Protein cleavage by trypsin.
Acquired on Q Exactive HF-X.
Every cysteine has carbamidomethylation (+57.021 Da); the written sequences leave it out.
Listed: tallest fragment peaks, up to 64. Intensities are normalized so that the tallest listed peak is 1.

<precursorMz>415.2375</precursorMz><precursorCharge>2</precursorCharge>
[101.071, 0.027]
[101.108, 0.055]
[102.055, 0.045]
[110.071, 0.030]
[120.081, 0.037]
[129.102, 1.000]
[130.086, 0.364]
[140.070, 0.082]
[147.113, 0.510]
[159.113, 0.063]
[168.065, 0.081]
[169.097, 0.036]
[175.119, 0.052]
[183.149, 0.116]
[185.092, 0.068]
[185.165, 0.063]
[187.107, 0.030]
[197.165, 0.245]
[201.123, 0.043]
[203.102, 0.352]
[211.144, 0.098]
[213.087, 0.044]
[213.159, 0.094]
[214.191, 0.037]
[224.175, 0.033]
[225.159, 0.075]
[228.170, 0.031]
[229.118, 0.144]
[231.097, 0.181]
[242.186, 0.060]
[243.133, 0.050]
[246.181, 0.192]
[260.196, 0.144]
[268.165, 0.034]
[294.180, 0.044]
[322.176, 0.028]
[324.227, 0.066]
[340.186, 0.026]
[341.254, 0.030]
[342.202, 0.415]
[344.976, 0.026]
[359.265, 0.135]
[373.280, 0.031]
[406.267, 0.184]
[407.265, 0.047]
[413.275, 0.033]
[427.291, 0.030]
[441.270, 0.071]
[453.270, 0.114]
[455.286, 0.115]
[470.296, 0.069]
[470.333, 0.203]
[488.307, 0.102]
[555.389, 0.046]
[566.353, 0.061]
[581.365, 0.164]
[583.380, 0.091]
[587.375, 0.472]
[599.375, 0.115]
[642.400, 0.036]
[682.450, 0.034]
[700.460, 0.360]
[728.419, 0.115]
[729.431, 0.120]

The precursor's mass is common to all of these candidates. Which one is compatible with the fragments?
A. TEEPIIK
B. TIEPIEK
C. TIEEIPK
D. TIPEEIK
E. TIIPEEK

A (TEEPIIK).

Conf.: 0.99
Ion assignments:
m/z 101.108: K immonium
m/z 102.055: E immonium
m/z 129.102: y1-H2O
m/z 130.086: y1-NH3
m/z 147.113: y1
m/z 203.102: a2
m/z 213.087: b2-H2O
m/z 231.097: b2
m/z 242.186: y2-H2O
m/z 260.196: y2
m/z 322.176: int(EPI-H2O)
m/z 324.227: int(PII)
m/z 340.186: int(EPI)
m/z 373.280: y3
m/z 453.270: int(EPII)
m/z 470.333: y4
m/z 581.365: y5-H2O
m/z 599.375: y5
m/z 728.419: y6